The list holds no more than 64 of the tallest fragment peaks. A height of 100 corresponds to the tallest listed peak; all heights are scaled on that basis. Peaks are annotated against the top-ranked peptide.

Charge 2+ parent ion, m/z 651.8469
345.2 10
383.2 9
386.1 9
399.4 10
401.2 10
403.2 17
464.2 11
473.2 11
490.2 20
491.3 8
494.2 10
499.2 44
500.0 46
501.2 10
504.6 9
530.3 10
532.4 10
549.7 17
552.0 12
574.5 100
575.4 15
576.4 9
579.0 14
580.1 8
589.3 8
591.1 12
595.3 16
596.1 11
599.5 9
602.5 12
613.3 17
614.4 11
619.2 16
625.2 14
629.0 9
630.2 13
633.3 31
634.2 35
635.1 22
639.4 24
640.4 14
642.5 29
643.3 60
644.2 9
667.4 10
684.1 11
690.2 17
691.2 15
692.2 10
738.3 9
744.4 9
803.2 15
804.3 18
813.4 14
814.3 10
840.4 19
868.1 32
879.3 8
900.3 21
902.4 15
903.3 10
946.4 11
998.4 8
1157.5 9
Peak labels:
403.2  y3
490.2  y4
619.2  y5
690.2  y6
803.2  y7
902.4  y8
401.2  b4
500.0  b5
613.3  b6
813.4  b8
900.3  b9
386.1  y3-NH3
383.2  b4-H2O
595.3  b6-H2O
491.3  y4+i
501.2  b5+i
903.3  y8+i
Plausible peptides: {"DLTAVIAESQQK": "99%"}
Modifications: none; Molecular formula: C55H95N15O21; Calculated monoisotopic mass: 1301.6827 Da; Precursor mass error: -2.6 ppm; Share of listed intensity explained: 25%; Neutral mass: 1301.679 Da

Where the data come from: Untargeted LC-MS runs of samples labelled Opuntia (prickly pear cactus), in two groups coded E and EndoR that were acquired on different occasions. The digest was prepared with trypsin. The fragments were produced by CID. Fragments were measured at unit resolution, so match them within 0.5 m/z.